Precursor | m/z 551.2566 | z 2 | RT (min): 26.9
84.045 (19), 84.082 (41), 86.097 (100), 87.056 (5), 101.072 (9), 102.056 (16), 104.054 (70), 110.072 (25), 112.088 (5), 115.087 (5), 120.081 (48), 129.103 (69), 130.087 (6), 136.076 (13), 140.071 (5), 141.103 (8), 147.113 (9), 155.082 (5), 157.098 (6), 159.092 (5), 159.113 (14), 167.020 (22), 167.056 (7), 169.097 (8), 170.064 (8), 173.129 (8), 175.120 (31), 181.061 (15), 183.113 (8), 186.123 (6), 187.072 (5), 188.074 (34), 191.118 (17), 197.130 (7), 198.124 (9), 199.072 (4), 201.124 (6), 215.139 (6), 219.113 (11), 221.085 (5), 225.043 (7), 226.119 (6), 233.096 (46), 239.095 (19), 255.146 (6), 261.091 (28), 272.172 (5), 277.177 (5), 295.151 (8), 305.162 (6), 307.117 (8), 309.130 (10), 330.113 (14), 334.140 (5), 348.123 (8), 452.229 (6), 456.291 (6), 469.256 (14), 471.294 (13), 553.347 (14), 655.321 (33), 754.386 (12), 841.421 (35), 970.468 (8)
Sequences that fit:
- MESVGEFFR (0.99)
Modified residues: none
Chemical formula: C49H72N12O15S
Mass error: +2.3 ppm
Explained intensity: 40%
Source protein: Cytoskeleton protein RodZ-like C-terminal domain-containing protein (NITMOv2_3687, A0A0K2GGV8)
Neutral mass: 1100.499 Da
Order not fixed by the main ion series: G5-E6
Fragment assignments: 84.045 is E-H2O immonium, 102.056 is E immonium, 104.054 is M immonium, 112.088 is R-NH3 immonium, 120.081 is F immonium, 175.120 is y1, 233.096 is a2, 261.091 is b2, 305.162 is y2-NH3, 330.113 is b3-H2O, 334.140 is internal GEF, 348.123 is b3, 452.229 is y3-NH3, 469.256 is y3, 655.321 is y5, 754.386 is y6, 841.421 is y7, 970.468 is y8

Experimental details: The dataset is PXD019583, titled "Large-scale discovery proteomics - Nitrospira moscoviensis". This one is from Nitrospira moscoviensis. Recorded for this sample: strain: M-1; genome: NZ_CP011801.1; material: cells; medium: NOB mineral salts medium with nitrite; setting: membrane bioreactor, steady state; extract: membrane protein fraction (DDM solubilised). Digest: trypsin. Note that the instrument was Q Exactive.